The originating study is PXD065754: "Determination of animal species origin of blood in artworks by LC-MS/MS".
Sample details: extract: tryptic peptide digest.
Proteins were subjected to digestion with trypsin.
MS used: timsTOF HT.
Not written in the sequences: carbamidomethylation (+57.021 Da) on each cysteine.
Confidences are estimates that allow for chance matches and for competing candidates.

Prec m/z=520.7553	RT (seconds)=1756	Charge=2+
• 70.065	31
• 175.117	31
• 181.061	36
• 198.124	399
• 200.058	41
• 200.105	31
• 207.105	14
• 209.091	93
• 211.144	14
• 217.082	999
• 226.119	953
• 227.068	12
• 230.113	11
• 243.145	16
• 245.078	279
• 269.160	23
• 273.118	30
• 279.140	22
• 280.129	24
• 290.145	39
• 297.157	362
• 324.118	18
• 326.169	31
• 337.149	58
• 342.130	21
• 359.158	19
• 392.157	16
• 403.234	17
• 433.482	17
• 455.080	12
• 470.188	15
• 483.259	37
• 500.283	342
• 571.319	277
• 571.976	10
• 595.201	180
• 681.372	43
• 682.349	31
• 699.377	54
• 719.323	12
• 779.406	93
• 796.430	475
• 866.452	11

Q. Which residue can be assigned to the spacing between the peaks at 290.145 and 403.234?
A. With a residue mass of 113.084, leucine or isoleucine (L/I) matches the gap of 113.089.

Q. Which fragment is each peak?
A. {"P immonium": 70.065, "y1": 175.117, "internal PQ-CO": 198.124, "internal QA": 200.105, "internal PL": 211.144, "a2": 217.082, "internal PQ": 226.119, "b2-H2O": 227.068, "b2": 245.078, "y2-NH3": 273.118, "y2": 290.145, "internal PQA": 297.157, "b3-H2O": 324.118, "internal PLD": 326.169, "b3": 342.130, "y3": 403.234, "b4": 470.188, "y4-NH3": 483.259, "y4": 500.283, "y5": 571.319, "y6-H2O": 681.372, "y6-NH3": 682.349, "y6": 699.377, "y7-NH3": 779.406, "y7": 796.430}

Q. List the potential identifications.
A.
1. DEPQAPLDR (prob. 99%)

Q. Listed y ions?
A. y1, y2, y3, y4, y5, y6 and y7.